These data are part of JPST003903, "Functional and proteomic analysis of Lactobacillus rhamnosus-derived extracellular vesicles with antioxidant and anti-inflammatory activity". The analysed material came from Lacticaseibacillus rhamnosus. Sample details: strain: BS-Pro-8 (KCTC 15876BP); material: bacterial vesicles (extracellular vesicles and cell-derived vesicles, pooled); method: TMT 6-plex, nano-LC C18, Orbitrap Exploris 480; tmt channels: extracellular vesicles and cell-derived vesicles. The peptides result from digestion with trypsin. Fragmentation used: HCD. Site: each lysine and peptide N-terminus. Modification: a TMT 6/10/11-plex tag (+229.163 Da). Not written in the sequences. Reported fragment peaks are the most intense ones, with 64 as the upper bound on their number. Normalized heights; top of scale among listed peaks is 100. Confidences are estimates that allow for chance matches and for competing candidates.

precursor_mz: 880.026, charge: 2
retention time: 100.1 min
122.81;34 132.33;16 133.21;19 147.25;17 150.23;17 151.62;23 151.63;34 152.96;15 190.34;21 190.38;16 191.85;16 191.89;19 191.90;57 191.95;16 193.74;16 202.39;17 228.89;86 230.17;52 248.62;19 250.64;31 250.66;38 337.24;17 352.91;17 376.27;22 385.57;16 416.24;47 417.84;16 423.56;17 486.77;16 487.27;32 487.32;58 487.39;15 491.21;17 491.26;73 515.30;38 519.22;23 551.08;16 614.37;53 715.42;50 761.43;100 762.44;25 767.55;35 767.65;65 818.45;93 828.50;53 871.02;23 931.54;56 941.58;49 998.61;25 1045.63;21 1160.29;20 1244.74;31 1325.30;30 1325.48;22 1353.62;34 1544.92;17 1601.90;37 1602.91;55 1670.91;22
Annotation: [(376.27, "y1"), (761.43, "y6"), (818.45, "y7"), (931.54, "y8"), (1244.74, "y11"), (416.24, "b2"), (515.30, "b3"), (614.37, "b4"), (715.42, "b5"), (828.50, "b6"), (941.58, "b7"), (998.61, "b8"), (487.32, "a3"), (871.02, "prec-H2O 2+"), (230.17, "intact tag")]
Proposed peptide: GEVVTIIGPSGSGK 99%
Molecular formula: C72[13C]8H137N17[15N]2O24; Calculated mass: 1758.0293 Da; Explained intensity: 39%; Bonds covered: 8 of 13; Observed mass: 1758.037 Da